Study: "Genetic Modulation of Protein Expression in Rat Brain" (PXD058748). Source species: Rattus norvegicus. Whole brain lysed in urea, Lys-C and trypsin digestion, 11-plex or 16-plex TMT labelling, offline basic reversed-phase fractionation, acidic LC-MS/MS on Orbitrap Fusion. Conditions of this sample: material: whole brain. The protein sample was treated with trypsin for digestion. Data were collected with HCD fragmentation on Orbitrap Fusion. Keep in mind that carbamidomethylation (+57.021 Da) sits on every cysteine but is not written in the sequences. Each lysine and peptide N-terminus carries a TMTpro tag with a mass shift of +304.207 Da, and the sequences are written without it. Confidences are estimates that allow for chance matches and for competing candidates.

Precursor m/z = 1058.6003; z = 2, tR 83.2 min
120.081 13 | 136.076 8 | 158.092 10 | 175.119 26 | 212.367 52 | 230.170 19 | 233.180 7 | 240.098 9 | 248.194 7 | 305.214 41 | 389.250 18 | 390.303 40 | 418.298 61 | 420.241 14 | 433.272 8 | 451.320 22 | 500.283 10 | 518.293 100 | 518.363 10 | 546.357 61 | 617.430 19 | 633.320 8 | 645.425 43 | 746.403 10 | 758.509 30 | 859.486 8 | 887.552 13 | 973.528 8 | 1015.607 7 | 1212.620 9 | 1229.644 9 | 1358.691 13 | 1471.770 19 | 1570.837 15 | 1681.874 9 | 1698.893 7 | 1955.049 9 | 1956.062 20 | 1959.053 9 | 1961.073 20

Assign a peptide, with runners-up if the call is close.
LQVIEQQNIIDELTR
Probability: 0.99

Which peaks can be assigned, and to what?
ion	m/z
y1	175.119
y3	389.250
y4	518.293
y5	633.320
y6	746.403
y7	859.486
y8	973.528
y10	1229.644
y11	1358.691
y12	1471.770
y13	1570.837
y14	1698.893
b1	418.298
b2	546.357
b3	645.425
b4	758.509
b5	887.552
b6	1015.607
y1-NH3	158.092
y4-H2O	500.283
y10-NH3	1212.620
y14-NH3	1681.874
a1	390.303
a2	518.363
a3	617.430
cleaved tag	305.214

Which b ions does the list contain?
b1, b2, b3, b4, b5 and b6.